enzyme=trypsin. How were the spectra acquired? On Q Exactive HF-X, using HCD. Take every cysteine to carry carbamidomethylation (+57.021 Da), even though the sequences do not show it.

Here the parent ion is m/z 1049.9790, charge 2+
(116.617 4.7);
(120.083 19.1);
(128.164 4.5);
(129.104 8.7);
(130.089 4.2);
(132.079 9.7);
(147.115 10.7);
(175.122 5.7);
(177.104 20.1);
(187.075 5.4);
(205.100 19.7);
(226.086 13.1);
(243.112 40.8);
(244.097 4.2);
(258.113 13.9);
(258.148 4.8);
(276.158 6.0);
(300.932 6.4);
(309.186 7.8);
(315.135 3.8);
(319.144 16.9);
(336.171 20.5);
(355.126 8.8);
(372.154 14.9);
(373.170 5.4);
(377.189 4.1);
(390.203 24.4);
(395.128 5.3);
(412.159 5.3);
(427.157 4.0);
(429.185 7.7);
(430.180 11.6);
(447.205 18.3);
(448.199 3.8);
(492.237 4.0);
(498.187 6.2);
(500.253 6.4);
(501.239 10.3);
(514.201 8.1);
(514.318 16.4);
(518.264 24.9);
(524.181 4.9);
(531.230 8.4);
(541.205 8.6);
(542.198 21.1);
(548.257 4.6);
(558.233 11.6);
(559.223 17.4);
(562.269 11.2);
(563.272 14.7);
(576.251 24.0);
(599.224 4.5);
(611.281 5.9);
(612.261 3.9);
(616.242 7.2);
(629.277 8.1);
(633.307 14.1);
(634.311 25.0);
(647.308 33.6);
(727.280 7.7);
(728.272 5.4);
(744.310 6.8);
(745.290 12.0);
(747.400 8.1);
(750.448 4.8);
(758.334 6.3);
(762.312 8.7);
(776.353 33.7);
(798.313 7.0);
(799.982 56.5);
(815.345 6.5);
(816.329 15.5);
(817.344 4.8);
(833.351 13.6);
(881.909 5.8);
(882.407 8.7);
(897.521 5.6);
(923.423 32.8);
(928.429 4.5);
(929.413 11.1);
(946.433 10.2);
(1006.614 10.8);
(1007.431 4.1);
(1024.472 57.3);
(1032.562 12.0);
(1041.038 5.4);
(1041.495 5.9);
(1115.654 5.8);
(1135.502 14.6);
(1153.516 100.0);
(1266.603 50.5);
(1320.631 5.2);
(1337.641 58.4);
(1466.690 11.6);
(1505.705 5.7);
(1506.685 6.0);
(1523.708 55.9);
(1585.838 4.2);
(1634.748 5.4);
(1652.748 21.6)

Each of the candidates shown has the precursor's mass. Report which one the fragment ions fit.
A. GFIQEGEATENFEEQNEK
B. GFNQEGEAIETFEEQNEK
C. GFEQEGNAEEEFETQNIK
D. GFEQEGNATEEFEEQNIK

The answer is GFNQEGEAIETFEEQNEK, option B. b and y ions with a match: 8 for A, 21 for B, 6 for C and 6 for D.

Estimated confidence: secure
Fragment assignments: 1153.516 -> y9; 1337.641 -> y11; 1024.472 -> y8; 1523.708 -> y13; 1266.603 -> y10; 243.112 -> int. NQ; 776.353 -> y6; 647.308 -> y5; 923.423 -> y7; 518.264 -> y4; 390.203 -> y3; 576.251 -> b5; 1652.748 -> y14; 177.104 -> a2; 205.100 -> b2; 120.083 -> imm(F); 447.205 -> b4; 559.223 -> b5-17; 319.144 -> b3; 816.329 -> b8-17; 372.154 -> int. NQE; 1135.502 -> y9-18; 258.113 -> int. QE; 833.351 -> b8; 226.086 -> int. NE-18; 745.290 -> b7-17; 558.233 -> b5-18; 1466.690 -> y12; 430.180 -> b4-17; 929.413 -> b9-17; 147.115 -> y1; 501.239 -> y4-17; 946.433 -> b9; 882.407 -> y15-18^2 13C; 762.312 -> b7; 129.104 -> y1-18; 616.242 -> b6-17; 744.310 -> b7-18; 815.345 -> b8-18; 500.253 -> y4-18; 758.334 -> y6-18; 276.158 -> y2; 1506.685 -> y13-17; 881.909 -> y15-18^2; 1505.705 -> y13-18; 1634.748 -> y14-18; 187.075 -> int. EG; 258.148 -> y2-18; 548.257 -> a5; 928.429 -> b9-18; 130.089 -> y1-17; 244.097 -> int. NE; 315.135 -> int. QEG